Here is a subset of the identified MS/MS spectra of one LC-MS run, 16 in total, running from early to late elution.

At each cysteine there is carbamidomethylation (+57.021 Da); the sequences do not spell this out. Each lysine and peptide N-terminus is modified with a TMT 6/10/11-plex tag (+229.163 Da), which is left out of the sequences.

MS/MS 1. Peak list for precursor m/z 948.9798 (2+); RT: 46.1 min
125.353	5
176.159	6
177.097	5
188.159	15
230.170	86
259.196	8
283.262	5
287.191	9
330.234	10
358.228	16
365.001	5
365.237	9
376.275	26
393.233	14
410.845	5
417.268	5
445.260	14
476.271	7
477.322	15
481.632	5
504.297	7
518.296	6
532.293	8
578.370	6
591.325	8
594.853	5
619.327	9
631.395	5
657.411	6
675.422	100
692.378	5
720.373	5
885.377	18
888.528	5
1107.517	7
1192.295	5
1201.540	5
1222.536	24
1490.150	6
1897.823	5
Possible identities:
1. GASSSTNDASDPTTK (firm, 99%)
Theoretical neutral mass: 1895.9478 Da
Mass error: -1.5 ppm
Matched intensity: 73%
Protein: Carboxypeptidase D (CPD, O75976)
Protein positions: 886-900
Measured neutral mass: 1895.945 Da
Fragment matches:
y1 376.275
y2 477.322
y3 578.370
y4 675.422
b1 287.191
b2 358.228
b3 445.260
b4 532.293
b5 619.327
b6 720.373
b10 1107.517
b11 1222.536
y4-H2O 657.411
a1 259.196
a2 330.234
a3 417.268
a4 504.297
a5 591.325
a6 692.378
whole tag 230.170

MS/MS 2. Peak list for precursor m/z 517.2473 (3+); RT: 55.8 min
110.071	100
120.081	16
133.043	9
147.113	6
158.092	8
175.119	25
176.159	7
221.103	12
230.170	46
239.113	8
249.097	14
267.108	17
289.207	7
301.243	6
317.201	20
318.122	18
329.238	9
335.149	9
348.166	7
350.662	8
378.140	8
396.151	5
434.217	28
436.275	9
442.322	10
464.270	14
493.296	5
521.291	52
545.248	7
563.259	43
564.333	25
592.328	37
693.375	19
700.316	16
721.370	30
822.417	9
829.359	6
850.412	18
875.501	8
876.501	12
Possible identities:
1. SFGAEEHEVCR (firm, 99%)
Theoretical neutral mass: 1548.7194 Da
Mass error: +0.4 ppm
Matched intensity: 89%
Protein: Antigen peptide transporter 2 (TAP2, Q03519)
Protein positions: 344-354
Measured neutral mass: 1548.720 Da
Fragment matches:
y1 175.119
y2 335.149
y3 434.217
y4 563.259
y5 700.316
y5^2 350.662
y6 829.359
b1 317.201
b2 464.270
b3 521.291
b4 592.328
b5 721.370
b6 850.412
y1-NH3 158.092
y2-NH3 318.122
y4-H2O 545.248
a1 289.207
a2 436.275
a3 493.296
a4 564.333
a5 693.375
a6 822.417
internal EH-CO 239.113
internal EH-H2O 249.097
internal EH 267.108
internal EEH-H2O 378.140
internal EEH 396.151
imm. H 110.071
imm. F 120.081
imm. C(cam) 133.043
whole tag 230.170

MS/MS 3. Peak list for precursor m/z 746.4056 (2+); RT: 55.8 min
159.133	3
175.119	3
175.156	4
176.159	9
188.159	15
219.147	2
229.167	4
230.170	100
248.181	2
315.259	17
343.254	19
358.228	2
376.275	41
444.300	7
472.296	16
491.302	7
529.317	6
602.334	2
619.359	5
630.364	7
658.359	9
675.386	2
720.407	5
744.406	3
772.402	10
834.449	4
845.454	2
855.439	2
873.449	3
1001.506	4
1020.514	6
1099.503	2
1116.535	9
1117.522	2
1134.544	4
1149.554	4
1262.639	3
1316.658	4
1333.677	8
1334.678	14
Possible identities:
1. LEGENTQDK (firm, 99%)
Theoretical neutral mass: 1490.7982 Da
Mass error: -1.1 ppm
Matched intensity: 78%
Protein: Staphylococcal nuclease domain-containing protein 1 (SND1, Q7KZF4)
Protein positions: 378-386
Measured neutral mass: 1490.797 Da
Fragment matches:
y1 376.275
y2 491.302
y3 619.359
y4 720.407
y5 834.449
y7 1020.514
y8 1149.554
b1 343.254
b2 472.296
b3 529.317
b4 658.359
b5 772.402
b6 873.449
b7 1001.506
b8 1116.535
y3-NH3 602.334
b6-H2O 855.439
b8-NH3 1099.503
a1 315.259
a2 444.300
a4 630.364
a5 744.406
a6 845.454
whole tag 230.170

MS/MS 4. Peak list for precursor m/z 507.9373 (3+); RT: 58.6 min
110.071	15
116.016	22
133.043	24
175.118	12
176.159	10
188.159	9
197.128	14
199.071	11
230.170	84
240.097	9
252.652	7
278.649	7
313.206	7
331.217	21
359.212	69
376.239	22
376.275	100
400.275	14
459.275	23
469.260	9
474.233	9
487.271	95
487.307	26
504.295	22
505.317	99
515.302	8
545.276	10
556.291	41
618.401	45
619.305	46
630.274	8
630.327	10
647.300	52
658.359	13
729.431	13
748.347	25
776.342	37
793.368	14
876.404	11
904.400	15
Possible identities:
1. EQCEQLEK (firm, 99%)
Theoretical neutral mass: 1520.7910 Da
Mass error: -0.6 ppm
Matched intensity: 73%
Measured neutral mass: 1520.790 Da
Fragment matches:
y1 376.275
y2 505.317
y3 618.401
b1 359.212
b2 487.271
b3 647.300
b4 776.342
b5 904.400
y2-H2O 487.307
y4-NH3 729.431
b2-H2O 469.260
b3-NH3 630.274
a1 331.217
a2 459.275
a3 619.305
a4 748.347
a5 876.404
imm. C(cam) 133.043
whole tag 230.170

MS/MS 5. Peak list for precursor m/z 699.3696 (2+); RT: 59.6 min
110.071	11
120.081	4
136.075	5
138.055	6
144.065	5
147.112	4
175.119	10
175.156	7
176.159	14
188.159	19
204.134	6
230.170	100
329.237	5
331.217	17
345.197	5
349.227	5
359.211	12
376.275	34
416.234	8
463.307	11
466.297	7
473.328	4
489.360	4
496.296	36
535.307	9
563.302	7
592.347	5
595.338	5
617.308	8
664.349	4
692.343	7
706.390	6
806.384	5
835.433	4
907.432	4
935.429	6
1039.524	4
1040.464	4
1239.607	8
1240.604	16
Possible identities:
1. EGFENESK (firm, 99%)
Theoretical neutral mass: 1396.7240 Da
Mass error: +0.5 ppm
Matched intensity: 56%
Protein: Guanylate-binding protein 2 (GBP2, P32456)
Protein positions: 561-568
Measured neutral mass: 1396.725 Da
Fragment matches:
y1 376.275
y2 463.307
y3 592.347
y4 706.390
y5 835.433
y7 1039.524
b1 359.211
b2 416.234
b3 563.302
b4 692.343
b5 806.384
b6 935.429
a1 331.217
a3 535.307
a4 664.349
a6 907.432
imm. F 120.081
whole tag 230.170

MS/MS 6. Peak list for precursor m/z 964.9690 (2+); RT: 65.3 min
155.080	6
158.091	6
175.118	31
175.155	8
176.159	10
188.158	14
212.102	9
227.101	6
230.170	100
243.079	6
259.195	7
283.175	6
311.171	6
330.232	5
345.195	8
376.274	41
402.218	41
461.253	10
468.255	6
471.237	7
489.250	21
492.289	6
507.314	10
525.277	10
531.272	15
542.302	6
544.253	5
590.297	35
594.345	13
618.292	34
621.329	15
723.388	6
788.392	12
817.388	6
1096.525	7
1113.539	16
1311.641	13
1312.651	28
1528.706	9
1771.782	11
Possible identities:
1. GDSEPTPGCSGLGPGGVR (good, 90%)
Theoretical neutral mass: 1927.9261 Da
Mass error: -1.4 ppm
Matched intensity: 60%
Protein: tRNA-splicing endonuclease subunit Sen15 (TSEN15, Q8WW01)
Protein positions: 5-22
Measured neutral mass: 1927.923 Da
Fragment matches:
y1 175.118
y6 542.302
y12 1113.539
y14 1311.641
b2 402.218
b3 489.250
b4 618.292
y1-NH3 158.091
y5-NH3 468.255
y6-NH3 525.277
y12-NH3 1096.525
b3-H2O 471.237
a1 259.195
a3 461.253
a4 590.297
internal GPG 212.102
internal PGGV 311.171
whole tag 230.170

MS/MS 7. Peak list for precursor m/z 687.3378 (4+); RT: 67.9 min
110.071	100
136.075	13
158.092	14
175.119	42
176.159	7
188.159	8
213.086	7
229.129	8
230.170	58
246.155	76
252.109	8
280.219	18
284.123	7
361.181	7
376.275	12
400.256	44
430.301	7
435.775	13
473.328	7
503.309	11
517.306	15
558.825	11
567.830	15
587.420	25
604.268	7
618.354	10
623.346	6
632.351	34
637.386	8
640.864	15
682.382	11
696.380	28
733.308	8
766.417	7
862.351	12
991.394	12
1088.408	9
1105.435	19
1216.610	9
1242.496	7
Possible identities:
1. KPDAYTEQLHNEEENEDAR (firm, 99%)
Theoretical neutral mass: 2745.3248 Da
Mass error: -1.0 ppm
Matched intensity: 79%
Protein: Proton-transporting V-type ATPase complex assembly regulator TMEM9 (TMEM9, Q9P0T7)
Protein positions: 118-136
Measured neutral mass: 2745.322 Da
Fragment matches:
y1 175.119
y2 246.155
y3 361.181
y5 604.268
y6 733.308
y7 862.351
y8 991.394
y9 1105.435
y10 1242.496
b3^2 400.256
b4^2 435.775
b5^2 517.306
b6^2 567.830
b7^2 632.351
b8^2 696.380
y1-NH3 158.092
y2-NH3 229.129
y9-NH3 1088.408
b6-H2O^2 558.825
b7-H2O^2 623.346
internal PD 213.086
internal HN 252.109
internal PDA 284.123
imm. H 110.071
imm. Y 136.075
whole tag 230.170

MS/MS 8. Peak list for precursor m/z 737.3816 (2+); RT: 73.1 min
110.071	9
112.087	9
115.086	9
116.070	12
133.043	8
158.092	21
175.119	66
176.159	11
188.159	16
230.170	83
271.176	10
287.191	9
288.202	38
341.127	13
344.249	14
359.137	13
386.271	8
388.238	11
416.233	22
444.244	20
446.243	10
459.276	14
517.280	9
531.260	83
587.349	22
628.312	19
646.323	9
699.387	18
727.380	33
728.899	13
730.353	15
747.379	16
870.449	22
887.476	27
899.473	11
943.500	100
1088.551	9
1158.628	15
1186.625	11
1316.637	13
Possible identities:
1. GEDPVPTCLTR (firm, 98%)
Theoretical neutral mass: 1472.7496 Da
Mass error: -0.7 ppm
Matched intensity: 62%
Measured neutral mass: 1472.749 Da
Fragment matches:
y1 175.119
y6 747.379
y8 943.500
b1 287.191
b2 416.233
b3 531.260
b4 628.312
b5 727.380
y1-NH3 158.092
y6-NH3 730.353
a2 388.238
a5 699.387
internal PTC-H2O 341.127
internal PTC 359.137
imm. R-NH3 112.087
imm. C(cam) 133.043
whole tag 230.170

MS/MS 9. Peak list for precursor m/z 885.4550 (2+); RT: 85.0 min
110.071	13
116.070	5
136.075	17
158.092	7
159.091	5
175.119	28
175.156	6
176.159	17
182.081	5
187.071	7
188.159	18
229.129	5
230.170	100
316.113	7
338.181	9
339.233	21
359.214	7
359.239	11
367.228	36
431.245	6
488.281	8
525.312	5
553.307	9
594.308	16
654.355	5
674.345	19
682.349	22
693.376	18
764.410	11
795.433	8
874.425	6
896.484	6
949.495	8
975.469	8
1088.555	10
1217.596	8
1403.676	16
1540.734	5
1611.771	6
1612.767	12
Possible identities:
1. HWELTAEGEEIAR (firm, 99%)
Theoretical neutral mass: 1768.8947 Da
Mass error: +0.4 ppm
Matched intensity: 69%
Protein: Phenylalanine--tRNA ligase alpha subunit (FARSA, Q9Y285)
Protein positions: 60-72
Measured neutral mass: 1768.895 Da
Fragment matches:
y1 175.119
y3 359.239
y4 488.281
y6 674.345
y8 874.425
y9 975.469
y10 1088.555
y11 1217.596
y12 1403.676
b1 367.228
b2 553.307
b3 682.349
b4 795.433
b5 896.484
y1-NH3 158.092
y2-NH3 229.129
a1 339.233
a2 525.312
a3 654.355
internal EG 187.071
internal EGE 316.113
imm. H 110.071
imm. W 159.091
whole tag 230.170

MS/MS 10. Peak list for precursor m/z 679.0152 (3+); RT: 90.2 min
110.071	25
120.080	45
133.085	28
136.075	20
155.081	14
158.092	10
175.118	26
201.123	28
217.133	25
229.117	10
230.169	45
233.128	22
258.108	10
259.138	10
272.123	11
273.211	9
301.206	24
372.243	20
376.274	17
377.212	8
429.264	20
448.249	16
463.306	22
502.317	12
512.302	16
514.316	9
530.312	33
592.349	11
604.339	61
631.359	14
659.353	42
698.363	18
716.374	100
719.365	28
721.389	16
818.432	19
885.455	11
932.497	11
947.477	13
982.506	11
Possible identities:
1. AAGTEGPFQEVDGVATTR (firm, 99%)
Theoretical neutral mass: 2034.0221 Da
Mass error: +0.8 ppm
Matched intensity: 74%
Protein: Receptor-type tyrosine-protein phosphatase F (PTPRF, P10586)
Protein positions: 356-373
Measured neutral mass: 2034.024 Da
Fragment matches:
y1 175.118
y3 377.212
y4 448.249
y6 604.339
y7 719.365
y8 818.432
y9 947.477
b1 301.206
b2 372.243
b3 429.264
b4 530.312
b5 659.353
b6 716.374
y1-NH3 158.092
y2-NH3 259.138
b4-H2O 512.302
b6-H2O 698.363
a1 273.211
a4 502.317
a5 631.359
internal GP 155.081
internal EV-CO 201.123
internal EV 229.117
internal QE 258.108
internal VDG 272.123
imm. F 120.080
whole tag 230.169

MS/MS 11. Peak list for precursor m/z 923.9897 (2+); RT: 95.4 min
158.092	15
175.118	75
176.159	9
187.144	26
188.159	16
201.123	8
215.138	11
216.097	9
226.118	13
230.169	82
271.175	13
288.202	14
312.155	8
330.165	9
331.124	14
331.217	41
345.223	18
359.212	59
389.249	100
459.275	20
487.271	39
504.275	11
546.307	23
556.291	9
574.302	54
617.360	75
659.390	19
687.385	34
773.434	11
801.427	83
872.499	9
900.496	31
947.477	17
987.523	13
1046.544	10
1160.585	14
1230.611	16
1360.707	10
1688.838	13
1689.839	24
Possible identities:
1. EQSLNVSQDLDTIR (firm, 99%)
Theoretical neutral mass: 1845.9635 Da
Mass error: +0.7 ppm
Matched intensity: 91%
Protein: Nesprin-2 (SYNE2, Q8WXH0)
Protein positions: 4972-4985
Measured neutral mass: 1845.965 Da
Fragment matches:
y1 175.118
y2 288.202
y3 389.249
y4 504.275
y5 617.360
y8 947.477
y9 1046.544
y10 1160.585
y12 1360.707
b1 359.212
b2 487.271
b3 574.302
b4 687.385
b5 801.427
b6 900.496
b7 987.523
b9 1230.611
y1-NH3 158.092
y2-NH3 271.175
b3-H2O 556.291
a1 331.217
a2 459.275
a3 546.307
a4 659.390
a5 773.434
a6 872.499
internal TI-CO 187.144
internal SL 201.123
internal TI 215.138
internal QS 216.097
internal LDT-H2O 312.155
internal LDT 330.165
internal SQD 331.124
whole tag 230.169

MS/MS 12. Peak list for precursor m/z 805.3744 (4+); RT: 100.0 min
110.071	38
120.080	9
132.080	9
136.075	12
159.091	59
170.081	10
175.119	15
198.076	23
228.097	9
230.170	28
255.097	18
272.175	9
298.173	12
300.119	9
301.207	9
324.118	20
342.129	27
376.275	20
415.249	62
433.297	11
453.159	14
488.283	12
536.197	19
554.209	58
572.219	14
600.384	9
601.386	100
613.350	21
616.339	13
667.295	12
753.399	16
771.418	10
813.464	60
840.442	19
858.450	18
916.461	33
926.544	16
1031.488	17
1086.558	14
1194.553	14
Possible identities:
1. ANPTTGSVEWLEEDEHYDYHQEIAR (firm, 99%)
Theoretical neutral mass: 3217.4791 Da
Mass error: -3.3 ppm
Matched intensity: 46%
Protein: Protein arginine N-methyltransferase 7 (PRMT7, Q9NVM4)
Protein positions: 8-32
Measured neutral mass: 3217.468 Da
Fragment matches:
y1 175.119
y4 488.283
y5 616.339
y6 753.399
y7 916.461
y8 1031.488
y9 1194.553
b1 301.207
b2 415.249
b4 613.350
b6 771.418
b7 858.450
b9 1086.558
b7-H2O 840.442
imm. H 110.071
imm. Y 136.075
imm. W 159.091
whole tag 230.170

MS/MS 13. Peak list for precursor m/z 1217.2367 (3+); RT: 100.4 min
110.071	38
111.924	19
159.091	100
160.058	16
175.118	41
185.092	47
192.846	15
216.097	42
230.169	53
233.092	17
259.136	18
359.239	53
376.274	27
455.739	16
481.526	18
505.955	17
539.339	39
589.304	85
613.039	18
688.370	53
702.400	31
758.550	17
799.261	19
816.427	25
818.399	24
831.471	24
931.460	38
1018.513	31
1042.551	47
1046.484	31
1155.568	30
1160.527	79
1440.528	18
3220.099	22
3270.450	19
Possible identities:
1. TEEVQDDNWGETTTAITGTSEHSISQEDIAR (good, 90%)
Theoretical neutral mass: 3648.6866 Da
Mass error: +0.5 ppm
Matched intensity: 61%
Protein: Vang-like protein 1 (VANGL1, Q8TAA9)
Protein positions: 64-94
Measured neutral mass: 3648.688 Da
Fragment matches:
y1 175.118
y3 359.239
y7 818.399
y9 1018.513
y10 1155.568
b3 589.304
b4 688.370
b5 816.427
b6 931.460
b7 1046.484
b8 1160.527
internal SQ 216.097
imm. H 110.071
imm. W 159.091
whole tag 230.169

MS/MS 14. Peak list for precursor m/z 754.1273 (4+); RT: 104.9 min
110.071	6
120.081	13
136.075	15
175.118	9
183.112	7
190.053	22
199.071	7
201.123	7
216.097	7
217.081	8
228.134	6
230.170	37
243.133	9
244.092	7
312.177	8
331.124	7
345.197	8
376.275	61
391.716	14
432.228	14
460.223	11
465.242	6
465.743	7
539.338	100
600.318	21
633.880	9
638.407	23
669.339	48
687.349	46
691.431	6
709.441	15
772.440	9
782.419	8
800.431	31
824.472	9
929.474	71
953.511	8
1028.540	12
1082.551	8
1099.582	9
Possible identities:
1. DSPASLEVASSQSSENLEEDAVYK (firm, 99%)
Theoretical neutral mass: 3012.4817 Da
Mass error: -0.5 ppm
Matched intensity: 86%
Protein: Caspase-4 (CASP4, P49662)
Protein positions: 270-293
Measured neutral mass: 3012.480 Da
Fragment matches:
y1 376.275
y2 539.338
y3 638.407
y4 709.441
y5 824.472
y6 953.511
y7 1082.551
b1 345.197
b2 432.228
b4 600.318
b5 687.349
b6 800.431
b7 929.474
b8 1028.540
b9 1099.582
y4-H2O 691.431
b5-H2O 669.339
b6-H2O 782.419
a6 772.440
internal SL-H2O 183.112
internal SE-H2O 199.071
internal SL 201.123
internal SQ 216.097
internal SE 217.081
internal NL 228.134
internal LE 243.133
internal EN 244.092
internal SEN 331.124
imm. Y 136.075
whole tag 230.170

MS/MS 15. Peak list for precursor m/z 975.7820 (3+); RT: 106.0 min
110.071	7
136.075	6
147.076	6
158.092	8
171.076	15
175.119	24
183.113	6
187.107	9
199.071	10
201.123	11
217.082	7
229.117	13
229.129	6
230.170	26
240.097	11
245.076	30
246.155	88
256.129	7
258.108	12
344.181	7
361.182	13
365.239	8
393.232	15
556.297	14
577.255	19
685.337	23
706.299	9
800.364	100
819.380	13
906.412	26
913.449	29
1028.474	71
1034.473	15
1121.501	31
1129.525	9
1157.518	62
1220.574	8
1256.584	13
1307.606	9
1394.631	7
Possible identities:
1. YYEDLDEVSSTSSVSQSLESEDAR (firm, 99%)
Theoretical neutral mass: 2924.3250 Da
Mass error: -0.3 ppm
Matched intensity: 92%
Protein: Nuclear pore complex protein Nup214 (NUP214, P35658)
Protein positions: 977-1000
Measured neutral mass: 2924.324 Da
Fragment matches:
y1 175.119
y2 246.155
y3 361.182
y5 577.255
y6 706.299
y7 819.380
y8 906.412
y9 1034.473
y10 1121.501
y11 1220.574
y12 1307.606
y13 1394.631
b1 393.232
b2 556.297
b3 685.337
b4 800.364
b5 913.449
b6 1028.474
b7 1157.518
b8 1256.584
y1-NH3 158.092
y2-NH3 229.129
a1 365.239
a7 1129.525
internal SL-H2O 183.113
internal VS 187.107
internal ES-H2O 199.071
internal SL 201.123
internal ES 217.082
internal DL 229.117
internal ED 245.076
imm. Y 136.075
whole tag 230.170

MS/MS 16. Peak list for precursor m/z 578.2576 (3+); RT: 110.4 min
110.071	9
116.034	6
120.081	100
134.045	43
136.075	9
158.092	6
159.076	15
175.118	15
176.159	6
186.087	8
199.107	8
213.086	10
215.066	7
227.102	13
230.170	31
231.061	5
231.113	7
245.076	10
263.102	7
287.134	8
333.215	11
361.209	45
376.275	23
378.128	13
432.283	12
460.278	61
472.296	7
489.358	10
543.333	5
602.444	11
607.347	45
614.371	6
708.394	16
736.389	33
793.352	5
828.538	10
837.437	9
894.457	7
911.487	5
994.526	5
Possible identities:
1. MVFETGQFDDAED (firm, 99%)
Theoretical neutral mass: 1731.7501 Da
Mass error: +0.5 ppm
Matched intensity: 74%
Protein: Coordinator of PRMT5 and differentiation stimulator (COPRS, Q9NQ92)
Protein positions: 172-184
Measured neutral mass: 1731.751 Da
Fragment matches:
y1 134.045
b1 361.209
b2 460.278
b3 607.347
b4 736.389
b5 837.437
b6 894.457
y1-H2O 116.034
y2-H2O 245.076
a1 333.215
a2 432.283
a4 708.394
internal GQ-CO 158.092
internal TG 159.076
internal GQ 186.087
internal DD 231.061
internal FD 263.102
internal TGQ 287.134
internal FDD 378.128
imm. F 120.081
whole tag 230.170

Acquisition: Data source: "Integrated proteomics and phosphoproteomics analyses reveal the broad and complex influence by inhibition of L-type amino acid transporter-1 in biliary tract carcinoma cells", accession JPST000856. Source species: Homo sapiens. The sample: strain: KKU-100; material: biliary tract cancer cells; extract: whole proteome. Enzyme: trypsin. These spectra were measured on Q Exactive.